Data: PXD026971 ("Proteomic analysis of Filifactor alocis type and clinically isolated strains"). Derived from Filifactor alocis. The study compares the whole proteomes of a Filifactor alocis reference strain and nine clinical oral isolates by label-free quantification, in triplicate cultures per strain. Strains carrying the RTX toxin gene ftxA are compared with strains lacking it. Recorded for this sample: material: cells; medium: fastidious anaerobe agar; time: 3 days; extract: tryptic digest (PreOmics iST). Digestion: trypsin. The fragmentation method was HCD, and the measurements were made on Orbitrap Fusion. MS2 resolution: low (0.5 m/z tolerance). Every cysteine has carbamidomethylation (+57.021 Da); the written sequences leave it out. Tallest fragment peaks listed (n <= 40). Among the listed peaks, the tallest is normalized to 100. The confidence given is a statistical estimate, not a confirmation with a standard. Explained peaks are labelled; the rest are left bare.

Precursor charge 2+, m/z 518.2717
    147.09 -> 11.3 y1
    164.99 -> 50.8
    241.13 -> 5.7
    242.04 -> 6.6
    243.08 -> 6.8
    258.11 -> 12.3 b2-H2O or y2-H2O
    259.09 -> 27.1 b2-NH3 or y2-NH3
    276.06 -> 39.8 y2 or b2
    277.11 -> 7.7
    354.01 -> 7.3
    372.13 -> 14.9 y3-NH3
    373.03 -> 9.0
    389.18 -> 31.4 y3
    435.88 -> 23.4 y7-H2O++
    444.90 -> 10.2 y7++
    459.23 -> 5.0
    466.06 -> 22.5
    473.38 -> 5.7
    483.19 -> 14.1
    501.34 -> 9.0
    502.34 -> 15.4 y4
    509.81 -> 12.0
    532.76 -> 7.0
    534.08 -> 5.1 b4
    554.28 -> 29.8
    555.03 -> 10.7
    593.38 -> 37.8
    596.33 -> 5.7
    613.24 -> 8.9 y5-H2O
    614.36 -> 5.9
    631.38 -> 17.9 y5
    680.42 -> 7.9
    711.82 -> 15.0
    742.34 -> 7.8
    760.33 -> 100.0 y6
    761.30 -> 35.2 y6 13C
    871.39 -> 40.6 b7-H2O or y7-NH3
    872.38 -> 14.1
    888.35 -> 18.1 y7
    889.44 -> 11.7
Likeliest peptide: FQEEILEK
Estimated confidence: 99%
Modifications: none
Theoretical neutral mass: 1034.5284 Da
Share of listed intensity explained: 57%
Neutral mass: 1034.529 Da
Residues the ladder does not order: L6-E7